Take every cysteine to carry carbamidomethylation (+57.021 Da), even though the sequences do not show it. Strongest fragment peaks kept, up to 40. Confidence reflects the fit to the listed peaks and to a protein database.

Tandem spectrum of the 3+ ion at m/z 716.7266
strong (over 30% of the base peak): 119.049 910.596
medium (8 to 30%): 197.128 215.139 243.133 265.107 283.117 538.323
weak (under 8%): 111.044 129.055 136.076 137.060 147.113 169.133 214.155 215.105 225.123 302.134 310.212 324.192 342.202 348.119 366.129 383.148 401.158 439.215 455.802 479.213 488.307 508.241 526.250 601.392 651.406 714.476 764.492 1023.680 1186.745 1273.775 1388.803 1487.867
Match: [+43.0058]-SCKEIVDSYLPVILDIIK (99%)
PTMs: carbamylation on the N-terminus
Calculated monoisotopic mass: 2147.1548 Da
Precursor mass error: +1.5 ppm
Peaks accounted for: y1 at 147.113, y4 at 488.307, y5 at 601.392, y6 at 714.476, y8 at 910.596, y8++ at 455.802, y9 at 1023.680, y10 at 1186.745, y11 at 1273.775, y12 at 1388.803, y13 at 1487.867, b3-H2O at 401.158, int VDS at 302.134, int LPV at 310.212, int EIV-H2O at 324.192, int EIV at 342.202, int DSY-H2O at 348.119, int DSY at 366.129, int DSYL at 479.213, int PVILD at 538.323, int PVILDI at 651.406, immonium Y at 136.076

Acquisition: Derived from Homo sapiens. Sample details: material: primary proximal tubular epithelial cells; method: SILAC spike-in (heavy reference), Q Exactive. Frag. method: HCD.